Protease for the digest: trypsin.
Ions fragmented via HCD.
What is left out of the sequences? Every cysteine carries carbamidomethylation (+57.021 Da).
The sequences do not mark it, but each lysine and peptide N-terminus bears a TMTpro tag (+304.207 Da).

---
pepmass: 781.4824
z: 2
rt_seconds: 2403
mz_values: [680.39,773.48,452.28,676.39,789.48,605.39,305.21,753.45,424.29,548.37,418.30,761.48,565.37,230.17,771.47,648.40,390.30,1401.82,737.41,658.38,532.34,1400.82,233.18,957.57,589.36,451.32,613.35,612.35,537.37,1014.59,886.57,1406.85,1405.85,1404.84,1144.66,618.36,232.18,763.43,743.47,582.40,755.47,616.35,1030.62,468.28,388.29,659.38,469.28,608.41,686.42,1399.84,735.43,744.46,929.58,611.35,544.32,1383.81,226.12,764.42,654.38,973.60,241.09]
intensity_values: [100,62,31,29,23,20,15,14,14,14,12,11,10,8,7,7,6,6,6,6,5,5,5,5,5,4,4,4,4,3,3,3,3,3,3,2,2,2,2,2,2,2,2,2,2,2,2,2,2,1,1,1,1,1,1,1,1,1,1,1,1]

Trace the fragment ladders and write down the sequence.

The neutral mass calculated from the precursor m/z 781.4824 and charge 2+ is 1560.950 Da.

For the y series, read from the C-terminus and start from water plus a proton (19.018):
y1 451.32: +432.30 = K(+304.21)
y2 548.37: +97.05 = P
y3 605.39: +57.02 = G
y5 773.48: +168.09 = a gap consistent with A + P
y6 886.57: +113.09 = L/I
y7 973.60: +87.03 = S
y8 1030.62: +57.02 = G
y9 1144.66: +114.04 = N
Going from the last y ion to the whole peptide (MH+): 417.30 = L/I with the terminal +304.21

The b series is read from the N-terminus and starts from a proton (1.007):
b1 418.30: +417.29 = L/I with the terminal +304.21
b2 532.34: +114.04 = N
b3 589.36: +57.02 = G
b4 676.39: +87.03 = S
b5 789.48: +113.09 = L/I
b7 957.57: +168.09 = a gap consistent with A + P
b8 1014.59: +57.02 = G
From the last b ion up to MH+ less water: 529.36 = a gap consistent with K(+304.21) + P

These singly charged ions give only part of the sequence: LNGSL[gap 168.09]GPK. I and L are not distinguished.

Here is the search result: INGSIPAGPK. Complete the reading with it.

The gap of 168.09 is PA, calculated 168.090.
Its calculated mass is 1560.948 Da, and the precursor gives 1560.950.

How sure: near certain
Matched peaks: 226.12 [int. PAG] | 305.21 [tag ion] | 390.30 [a1+] | 418.30 [b1+] | 451.32 [y1+] | 532.34 [b2+] | 548.37 [y2+] | 589.36 [b3+] | 605.39 [y3+] | 648.40 [a4+] | 658.38 [b4-H2O+] | 676.39 [b4+] | 761.48 [a5+] | 771.47 [b5-H2O+] | 773.48 [y5+] | 789.48 [b5+] | 886.57 [y6+] | 929.58 [a7+] | 957.57 [b7+] | 973.60 [y7+] | 1014.59 [b8+] | 1030.62 [y8+] | 1144.66 [y9+]